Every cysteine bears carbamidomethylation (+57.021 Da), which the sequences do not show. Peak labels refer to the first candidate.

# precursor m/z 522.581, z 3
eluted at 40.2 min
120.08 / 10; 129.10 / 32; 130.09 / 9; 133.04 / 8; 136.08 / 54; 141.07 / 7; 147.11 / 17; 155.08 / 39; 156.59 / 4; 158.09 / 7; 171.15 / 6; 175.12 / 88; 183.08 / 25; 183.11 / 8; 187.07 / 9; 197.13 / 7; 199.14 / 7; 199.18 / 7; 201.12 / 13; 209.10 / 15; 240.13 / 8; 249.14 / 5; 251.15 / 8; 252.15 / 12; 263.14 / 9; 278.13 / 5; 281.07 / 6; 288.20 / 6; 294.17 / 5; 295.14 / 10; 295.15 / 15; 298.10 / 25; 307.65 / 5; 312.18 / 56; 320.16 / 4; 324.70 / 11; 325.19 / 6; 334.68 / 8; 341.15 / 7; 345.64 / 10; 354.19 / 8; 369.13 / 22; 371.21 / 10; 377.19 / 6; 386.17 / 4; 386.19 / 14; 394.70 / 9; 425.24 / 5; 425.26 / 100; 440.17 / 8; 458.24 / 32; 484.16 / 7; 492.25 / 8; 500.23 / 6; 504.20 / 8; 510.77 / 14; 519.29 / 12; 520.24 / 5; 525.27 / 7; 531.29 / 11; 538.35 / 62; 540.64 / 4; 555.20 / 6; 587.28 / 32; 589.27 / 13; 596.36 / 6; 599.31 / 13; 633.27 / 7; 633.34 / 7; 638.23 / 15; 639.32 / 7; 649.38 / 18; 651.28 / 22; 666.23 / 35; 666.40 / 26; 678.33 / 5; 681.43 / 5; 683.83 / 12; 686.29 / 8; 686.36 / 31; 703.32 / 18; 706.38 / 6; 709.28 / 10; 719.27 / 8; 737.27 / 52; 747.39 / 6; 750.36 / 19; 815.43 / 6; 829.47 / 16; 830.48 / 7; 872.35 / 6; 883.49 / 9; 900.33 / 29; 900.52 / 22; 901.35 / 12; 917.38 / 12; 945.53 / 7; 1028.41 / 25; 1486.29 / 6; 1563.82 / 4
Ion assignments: 175.12 [y1]; 312.18 [y2]; 156.59 [y2++]; 425.26 [y3]; 538.35 [y4]; 666.40 [y5]; 829.47 [y6]; 519.29 [y8++]; 183.08 [b2]; 298.10 [b3]; 666.23 [b6]; 737.27 [b7]; 900.33 [b8]; 158.09 [y1-NH3]; 294.17 [y2-H2O]; 295.15 [y2-NH3]; 649.38 [y5-NH3]; 325.19 [y5-NH3++]; 510.77 [y8-NH3++]; 155.08 [a2]; 638.23 [a6]; 187.07 [internal AD]; 209.10 [internal HA]; 251.15 [internal IH]; 369.13 [internal ACH]; 440.17 [internal ACHA]; 484.16 [internal DACH]; 500.23 [internal HAYQ]; 133.04 [imm. C(cam)]; 136.08 [imm. Y]
Match: [-17.0265]-QADACHAYQIIHR
How sure: 99%
PTMs: cyclisation to pyroglutamate on the N-terminus
Theoretical neutral mass: 1564.7205 Da
Backbone bonds with an ion: 10 of 12
Protein: Legumain (LGMN, Q99538)
Location: 46-58
Protein's organism: Homo sapiens
Neutral mass: 1564.721 Da

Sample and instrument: Sample from Homo sapiens. The sample: clinical group: histologically normal; time: fetal; material: gut; extract: basic reversed-phase peptide fractionation; method: basic reversed-phase fractionation, LTQ Orbitrap Elite; fraction: 04. Spectra were acquired by HCD fragmentation.